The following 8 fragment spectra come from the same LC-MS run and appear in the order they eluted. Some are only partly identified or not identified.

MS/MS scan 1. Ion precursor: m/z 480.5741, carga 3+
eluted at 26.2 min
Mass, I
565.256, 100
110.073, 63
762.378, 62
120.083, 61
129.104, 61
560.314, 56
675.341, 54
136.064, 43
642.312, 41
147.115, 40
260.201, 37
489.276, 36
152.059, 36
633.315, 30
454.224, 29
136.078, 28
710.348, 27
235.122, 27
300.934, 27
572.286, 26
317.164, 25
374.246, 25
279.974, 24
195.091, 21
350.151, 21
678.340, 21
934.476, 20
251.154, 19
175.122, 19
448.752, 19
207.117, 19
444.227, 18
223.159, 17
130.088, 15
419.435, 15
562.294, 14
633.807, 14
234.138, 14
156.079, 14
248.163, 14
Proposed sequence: GHQGGQLSDAN(+0.98)NIK, probability 80%; GHQGGQLSDANN(+0.98)IK, probability 15%
These differ only in where the modification sits.
Peaks accounted for for the first candidate: {"y1": 147.115, "y2": 260.201, "y3": 374.246, "y4": 489.276, "y5": 560.314, "y6": 675.341, "y7": 762.378, "b2": 195.091, "b6": 565.256, "b7": 678.340, "y1-H2O": 129.104, "y1-NH3": 130.088, "immonium H": 110.073}

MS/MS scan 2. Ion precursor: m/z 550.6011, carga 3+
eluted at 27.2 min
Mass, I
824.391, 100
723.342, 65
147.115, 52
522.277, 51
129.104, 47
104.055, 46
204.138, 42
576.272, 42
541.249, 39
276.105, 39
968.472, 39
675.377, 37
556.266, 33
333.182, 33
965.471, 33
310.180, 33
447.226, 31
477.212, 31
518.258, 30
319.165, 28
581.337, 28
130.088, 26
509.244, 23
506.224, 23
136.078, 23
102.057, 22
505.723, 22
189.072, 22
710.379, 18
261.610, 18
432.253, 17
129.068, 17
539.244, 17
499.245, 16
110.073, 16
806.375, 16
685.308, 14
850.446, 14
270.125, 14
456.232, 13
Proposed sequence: GRGNNGEDGT(-18.01)EGTIYK, probability 60%; GRGNNGED(-18.01)GTEGTIYK, probability 25%
These differ only in where the modification sits.
Taxon: Brochothrix thermosphacta
Peaks accounted for for the first candidate: {"y1": 147.115, "y2": 310.180, "y5": 581.337, "y6": 710.379, "y8": 850.446, "y9": 965.471, "y11++": 576.272, "b5": 499.245, "b6": 556.266, "b7": 685.308, "y1-H2O": 129.104, "y1-NH3": 130.088, "y10-NH3++": 539.244, "b6-NH3++": 270.125, "immonium E": 102.057, "immonium Y": 136.078}

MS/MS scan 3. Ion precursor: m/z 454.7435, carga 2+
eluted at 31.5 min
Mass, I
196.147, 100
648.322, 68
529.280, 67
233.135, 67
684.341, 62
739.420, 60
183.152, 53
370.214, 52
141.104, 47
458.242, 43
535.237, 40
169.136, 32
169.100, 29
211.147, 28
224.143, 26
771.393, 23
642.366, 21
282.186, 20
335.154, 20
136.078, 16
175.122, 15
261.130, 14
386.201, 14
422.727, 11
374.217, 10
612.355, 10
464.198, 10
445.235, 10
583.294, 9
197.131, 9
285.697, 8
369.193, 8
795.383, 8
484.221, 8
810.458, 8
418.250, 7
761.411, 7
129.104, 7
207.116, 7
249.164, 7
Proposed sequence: AVPGYWSK picked at isotope +1, probability 45%
Peaks accounted for: {"y4": 583.294, "prec-H2O++": 445.235, "immonium Y": 136.078}

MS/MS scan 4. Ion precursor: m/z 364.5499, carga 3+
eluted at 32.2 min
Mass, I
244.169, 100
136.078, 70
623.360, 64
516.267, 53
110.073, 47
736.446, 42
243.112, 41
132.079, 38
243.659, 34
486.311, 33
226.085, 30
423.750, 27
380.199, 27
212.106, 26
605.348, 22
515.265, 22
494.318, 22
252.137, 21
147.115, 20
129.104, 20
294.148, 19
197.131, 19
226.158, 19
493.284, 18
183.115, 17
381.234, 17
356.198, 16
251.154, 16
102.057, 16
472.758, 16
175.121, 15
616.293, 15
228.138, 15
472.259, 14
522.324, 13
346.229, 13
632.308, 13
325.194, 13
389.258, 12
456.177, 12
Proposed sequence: INQIELHPK, probability 99%
Calculated monoisotopic mass: 1090.6135 Da
Cleavages seen: 7 of 8
Peaks accounted for: {"y1": 147.115, "y2": 244.169, "y3": 381.234, "y4": 494.318, "y5": 623.360, "y6": 736.446, "b2": 228.138, "b3": 356.198, "y1-H2O": 129.104, "y2-H2O": 226.158, "y5-H2O": 605.348, "y7-H2O++": 423.750, "internal-ELH": 380.199, "internal-IELH": 493.284, "immonium E": 102.057, "immonium H": 110.073}

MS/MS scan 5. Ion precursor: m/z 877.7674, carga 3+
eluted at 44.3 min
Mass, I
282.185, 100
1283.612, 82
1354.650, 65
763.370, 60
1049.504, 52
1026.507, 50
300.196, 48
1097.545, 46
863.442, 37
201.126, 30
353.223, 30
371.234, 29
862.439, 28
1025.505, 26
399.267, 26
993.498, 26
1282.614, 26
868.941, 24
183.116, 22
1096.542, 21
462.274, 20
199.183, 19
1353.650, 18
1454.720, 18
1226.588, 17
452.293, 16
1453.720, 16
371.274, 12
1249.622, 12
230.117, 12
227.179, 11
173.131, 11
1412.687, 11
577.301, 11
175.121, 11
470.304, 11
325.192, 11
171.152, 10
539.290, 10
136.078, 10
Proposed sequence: LIEEC(+57.02)PSPALNDDLRAEM(+15.99)GDAAVK picked at isotope +1, probability 30%
Peaks accounted for: {"y19++": 993.498, "b2": 227.179, "y3-NH3": 300.196, "y4-NH3": 371.234, "a2": 199.183}

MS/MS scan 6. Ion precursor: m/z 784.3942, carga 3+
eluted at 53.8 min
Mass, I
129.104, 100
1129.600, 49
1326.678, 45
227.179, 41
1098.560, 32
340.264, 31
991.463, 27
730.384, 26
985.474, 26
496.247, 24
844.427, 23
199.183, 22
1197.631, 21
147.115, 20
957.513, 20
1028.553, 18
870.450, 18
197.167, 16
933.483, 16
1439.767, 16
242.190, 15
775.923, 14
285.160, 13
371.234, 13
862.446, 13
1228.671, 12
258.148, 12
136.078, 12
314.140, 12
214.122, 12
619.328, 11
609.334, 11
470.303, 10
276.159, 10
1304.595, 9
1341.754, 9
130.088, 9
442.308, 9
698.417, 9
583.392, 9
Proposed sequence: RFDSIQEDPTDIAMEDVLQK picked at isotope +1, probability 90%
Calculated monoisotopic mass: 2349.1158 Da
Cleavages seen: 6 of 19
Taxon: Brochothrix thermosphacta
Peaks accounted for: {"y1": 147.115, "y7": 862.446, "y8": 933.483, "b5": 619.328, "b8": 991.463, "b11": 1304.595, "y1-H2O": 129.104, "y1-NH3": 130.088, "y2-NH3": 258.148, "y3-NH3": 371.234, "y4-NH3": 470.303, "y9-H2O": 1028.553, "internal-DPT": 314.140}

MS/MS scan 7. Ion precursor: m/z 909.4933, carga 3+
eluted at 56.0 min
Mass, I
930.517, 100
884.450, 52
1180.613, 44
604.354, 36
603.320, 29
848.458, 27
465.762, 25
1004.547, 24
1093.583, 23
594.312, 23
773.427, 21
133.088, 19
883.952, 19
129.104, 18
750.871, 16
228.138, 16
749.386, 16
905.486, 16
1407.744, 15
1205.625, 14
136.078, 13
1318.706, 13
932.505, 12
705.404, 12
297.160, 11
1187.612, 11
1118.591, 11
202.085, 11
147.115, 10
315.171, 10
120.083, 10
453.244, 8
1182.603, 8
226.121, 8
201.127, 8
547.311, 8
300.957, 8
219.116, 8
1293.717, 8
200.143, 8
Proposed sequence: RLQYGMVGVNSINISYPQTPFGGVK picked at isotope +1, probability 99%
Calculated monoisotopic mass: 2724.4058 Da
Cleavages seen: 13 of 24
Peaks accounted for: {"y1": 147.115, "y6": 604.354, "y7": 705.404, "y9": 930.517, "y9++": 465.762, "y10": 1093.583, "y11": 1180.613, "y13": 1407.744, "b6": 749.386, "b7": 848.458, "b8": 905.486, "b8++": 453.244, "b9": 1004.547, "b10": 1118.591, "b11": 1205.625, "b11++": 603.320, "b12": 1318.706, "b14++": 773.427, "y1-H2O": 129.104, "b11-H2O": 1187.612, "b11-H2O++": 594.312, "internal-IN-CO": 200.143, "internal-SI": 201.127, "internal-NS": 202.085, "internal-PQ": 226.121, "internal-IN": 228.138, "internal-NSI-H2O": 297.160, "internal-NSI": 315.171, "immonium F": 120.083, "immonium Y": 136.078}

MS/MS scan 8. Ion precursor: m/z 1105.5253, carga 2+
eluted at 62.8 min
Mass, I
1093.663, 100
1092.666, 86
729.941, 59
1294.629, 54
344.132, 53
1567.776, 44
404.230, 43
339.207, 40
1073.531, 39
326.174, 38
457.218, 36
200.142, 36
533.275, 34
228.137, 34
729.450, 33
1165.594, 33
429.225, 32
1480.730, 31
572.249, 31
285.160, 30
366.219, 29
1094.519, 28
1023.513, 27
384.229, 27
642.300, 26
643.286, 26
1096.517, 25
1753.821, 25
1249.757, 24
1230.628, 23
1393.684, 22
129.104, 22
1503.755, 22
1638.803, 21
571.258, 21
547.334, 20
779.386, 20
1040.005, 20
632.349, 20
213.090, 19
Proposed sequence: MPDLN(+0.98)ASSVEAAMLM(+15.99)VEGTAR, probability 95%
Calculated monoisotopic mass: 2209.0065 Da
Cleavages seen: 14 of 20
Taxon: Brochothrix thermosphacta
Peaks accounted for: {"y4": 404.230, "y5": 533.275, "y6": 632.349, "y7": 779.386, "y9": 1023.513, "y11": 1165.594, "y12": 1294.629, "y13": 1393.684, "y14": 1480.730, "y15": 1567.776, "y16": 1638.803, "y17": 1753.821, "y20++": 1040.005, "b3": 344.132, "b4": 457.218, "b5": 572.249, "b6": 643.286, "y12-CH4SO": 1230.628, "a4": 429.225, "prec-CH4SO++": 1073.531, "prec-H2O++": 1096.517, "internal-PD": 213.090, "internal-PDL": 326.174}

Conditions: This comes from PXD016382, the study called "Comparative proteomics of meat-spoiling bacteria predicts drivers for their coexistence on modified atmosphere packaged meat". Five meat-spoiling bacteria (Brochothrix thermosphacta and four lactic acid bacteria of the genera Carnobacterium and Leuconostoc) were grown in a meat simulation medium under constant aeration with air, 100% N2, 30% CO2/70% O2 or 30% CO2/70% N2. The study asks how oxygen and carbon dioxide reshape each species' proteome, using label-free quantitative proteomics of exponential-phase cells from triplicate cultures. Conditions of this sample: material: bacterial cells; medium: meat simulation medium; time: exponential growth phase. Protease for the digest: trypsin. Mass spectrometer Q Exactive HF-X, fragmentation HCD.